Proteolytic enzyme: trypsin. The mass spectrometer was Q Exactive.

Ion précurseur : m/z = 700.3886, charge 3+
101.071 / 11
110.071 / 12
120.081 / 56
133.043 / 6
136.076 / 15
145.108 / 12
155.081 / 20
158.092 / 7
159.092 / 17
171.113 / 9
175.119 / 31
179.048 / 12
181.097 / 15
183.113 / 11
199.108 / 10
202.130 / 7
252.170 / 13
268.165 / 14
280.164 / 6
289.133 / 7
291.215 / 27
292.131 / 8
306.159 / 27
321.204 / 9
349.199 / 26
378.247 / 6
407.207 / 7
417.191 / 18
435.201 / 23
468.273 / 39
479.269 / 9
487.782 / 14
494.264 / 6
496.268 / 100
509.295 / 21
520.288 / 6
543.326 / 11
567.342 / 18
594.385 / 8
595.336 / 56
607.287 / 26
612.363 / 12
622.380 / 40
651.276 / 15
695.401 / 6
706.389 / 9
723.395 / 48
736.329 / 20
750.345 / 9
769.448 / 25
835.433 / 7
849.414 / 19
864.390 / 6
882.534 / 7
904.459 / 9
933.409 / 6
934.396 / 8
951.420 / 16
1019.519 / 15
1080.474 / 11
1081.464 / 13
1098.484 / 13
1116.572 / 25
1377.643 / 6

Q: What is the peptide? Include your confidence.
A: [+144.1021]-HLNLFLTPGLLEAETMR, 0.99

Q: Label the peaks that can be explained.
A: imm F (120.081), b4+ (622.380), y1+ (175.119), y2+ (306.159), y5+ (607.287), y10+ (1116.572), b5+ (769.448), b3+ (509.295), y6+ (736.329), y7+ (849.414), y9+ (1019.519), int. PGL (268.165), whole tag (145.108), imm H (110.071), a4+ (594.385), y1-NH3+ (158.092), y2-NH3+ (289.133), y3+ (407.207), b6+ (882.534)

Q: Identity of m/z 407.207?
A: m/z 407.207, ion y3+, the last 3 residues (TMR), charge 1+.

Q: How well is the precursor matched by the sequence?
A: Taking 700.3862 as the calculated m/z, the error equals +3.5 ppm.

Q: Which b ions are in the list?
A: b3, b4, b5 and b6.